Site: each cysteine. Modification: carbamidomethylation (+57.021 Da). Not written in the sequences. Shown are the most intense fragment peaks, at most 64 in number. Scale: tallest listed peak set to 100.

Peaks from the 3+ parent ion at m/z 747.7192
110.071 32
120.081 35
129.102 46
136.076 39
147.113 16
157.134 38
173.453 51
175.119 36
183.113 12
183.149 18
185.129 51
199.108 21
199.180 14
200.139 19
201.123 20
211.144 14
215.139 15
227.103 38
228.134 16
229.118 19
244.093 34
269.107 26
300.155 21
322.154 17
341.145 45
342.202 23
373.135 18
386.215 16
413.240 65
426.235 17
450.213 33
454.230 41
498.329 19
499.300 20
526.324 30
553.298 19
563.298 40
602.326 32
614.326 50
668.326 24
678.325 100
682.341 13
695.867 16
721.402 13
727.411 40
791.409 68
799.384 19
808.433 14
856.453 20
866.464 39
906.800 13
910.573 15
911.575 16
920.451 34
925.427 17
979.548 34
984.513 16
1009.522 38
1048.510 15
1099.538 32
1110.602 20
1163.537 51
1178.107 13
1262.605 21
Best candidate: LALDLPENIVDQEIDLQM(ox)R, probability 0.70; else IALDLPENIVDQEIDLQM(ox)R, probability 0.30
Measured neutral mass: 2240.136 Da
Fragment annotation for the leading candidate: a2 = 157.13 | y1 = 175.12 | b2 = 185.13 | int(ALD) = 300.16 | y2 = 322.15 | int(PEN) = 341.15 | int(LDL) = 342.20 | int(DQE) = 373.14 | y3-CH4SO = 386.22 | b4 = 413.24 | y3 = 450.21 | int(LPEN) = 454.23 | a5 = 498.33 | y4-CH4SO = 499.30 | b5 = 526.32 | int(PENIV) = 553.30 | y4 = 563.30 | y5-CH4SO = 614.33 | int(PENIVD) = 668.33 | y5 = 678.33 | y6-CH4SO = 727.41 | y6 = 791.41 | y7-CH4SO = 856.45 | b8 = 866.46 | y7 = 920.45 | b9 = 979.55 | y8-CH4SO = 984.51 | y8 = 1048.51 | y9-CH4SO = 1099.54 | y9 = 1163.54 | y10 = 1262.61

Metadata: Organisms in this study: Sulfurospirillum multivorans and Sulfurospirillum cavolei NBRC 109482. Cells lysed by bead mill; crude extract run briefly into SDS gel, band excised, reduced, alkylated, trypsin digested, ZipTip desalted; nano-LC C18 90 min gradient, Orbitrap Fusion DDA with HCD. Proteolysis: trypsin. The fragmentation method was HCD, and the measurements were made on Orbitrap Fusion.